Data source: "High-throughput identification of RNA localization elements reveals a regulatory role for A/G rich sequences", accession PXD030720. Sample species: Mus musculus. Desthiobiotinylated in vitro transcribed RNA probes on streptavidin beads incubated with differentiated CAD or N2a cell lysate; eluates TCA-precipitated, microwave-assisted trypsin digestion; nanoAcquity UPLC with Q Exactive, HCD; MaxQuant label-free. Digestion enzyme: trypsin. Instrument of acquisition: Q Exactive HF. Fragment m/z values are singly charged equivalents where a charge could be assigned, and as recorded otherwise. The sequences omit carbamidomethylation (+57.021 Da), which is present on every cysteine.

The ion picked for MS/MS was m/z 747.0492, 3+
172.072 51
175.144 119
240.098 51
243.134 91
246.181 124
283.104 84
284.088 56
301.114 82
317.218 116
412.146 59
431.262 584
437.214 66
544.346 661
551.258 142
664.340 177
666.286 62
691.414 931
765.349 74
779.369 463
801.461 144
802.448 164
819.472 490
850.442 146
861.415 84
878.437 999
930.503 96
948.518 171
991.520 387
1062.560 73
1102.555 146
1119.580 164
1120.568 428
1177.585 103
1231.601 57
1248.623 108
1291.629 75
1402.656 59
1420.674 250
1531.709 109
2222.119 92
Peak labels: 317.218 (y3); 819.472 (y7); 991.520 (y9); 779.369 (b7); 878.437 (b8); 1248.623 (b11); 1420.674 (b13); 802.448 (y7-NH3); 861.415 (b8-NH3); 1231.601 (b11-NH3); 1402.656 (b13-H2O)
Peptide: NKDGHINVQELGDVM(ox)KQLGK [30%]; or another sequence or form [70%]
Observed mass: 2238.126 Da